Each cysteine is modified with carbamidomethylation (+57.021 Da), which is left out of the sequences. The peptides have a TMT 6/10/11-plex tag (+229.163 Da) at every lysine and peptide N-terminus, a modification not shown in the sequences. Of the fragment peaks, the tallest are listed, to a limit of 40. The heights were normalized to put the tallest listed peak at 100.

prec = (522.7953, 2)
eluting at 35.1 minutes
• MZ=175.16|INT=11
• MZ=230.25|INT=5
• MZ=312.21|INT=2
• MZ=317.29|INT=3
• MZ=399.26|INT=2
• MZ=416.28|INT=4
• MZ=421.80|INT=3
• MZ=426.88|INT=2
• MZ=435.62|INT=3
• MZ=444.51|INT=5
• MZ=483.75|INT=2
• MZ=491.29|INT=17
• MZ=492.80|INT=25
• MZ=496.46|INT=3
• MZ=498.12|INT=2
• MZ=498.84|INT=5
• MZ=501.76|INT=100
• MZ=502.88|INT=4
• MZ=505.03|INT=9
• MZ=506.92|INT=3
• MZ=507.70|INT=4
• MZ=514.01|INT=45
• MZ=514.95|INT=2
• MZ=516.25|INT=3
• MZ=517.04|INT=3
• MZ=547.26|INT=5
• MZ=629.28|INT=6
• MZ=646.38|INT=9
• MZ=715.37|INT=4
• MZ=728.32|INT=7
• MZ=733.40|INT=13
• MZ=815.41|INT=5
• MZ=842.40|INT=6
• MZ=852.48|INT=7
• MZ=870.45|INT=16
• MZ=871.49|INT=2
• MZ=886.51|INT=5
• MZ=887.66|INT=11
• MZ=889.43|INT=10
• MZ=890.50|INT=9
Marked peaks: 514.01 [precursor-H2O^2], 870.45 [b6], 733.40 [b5], 175.16 [y1], 646.38 [b4], 728.32 [y6], 852.48 [b6-H2O], 629.28 [y5], 547.26 [b3], 715.37 [b5-H2O], 416.28 [b2], 317.29 [b1], 312.21 [y2], 871.49 [b6 M+1], 399.26 [y3]
Candidates, best first:
#1 SVMVSHR | 99%
Elemental formula: C41[13C]4H78N13[15N]O12S; Theoretical neutral mass: 1043.5749 Da; Precursor error: +1.1 ppm; Intensity explained: 36%; Bond coverage: 6 of 6; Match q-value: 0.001; Precursor neutral mass: 1043.576 Da

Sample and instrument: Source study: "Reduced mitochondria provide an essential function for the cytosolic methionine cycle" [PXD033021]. Sample: Paratrimastix pyriformis. Experimental condition: material: cells; tmt channels: differential centrifugation subcellular fractions (LOPIT). The proteins were cleaved with trypsin. The measurements used Orbitrap Fusion as the mass spectrometer and CID for fragmentation. Fragment m/z values are accurate only to about 0.5.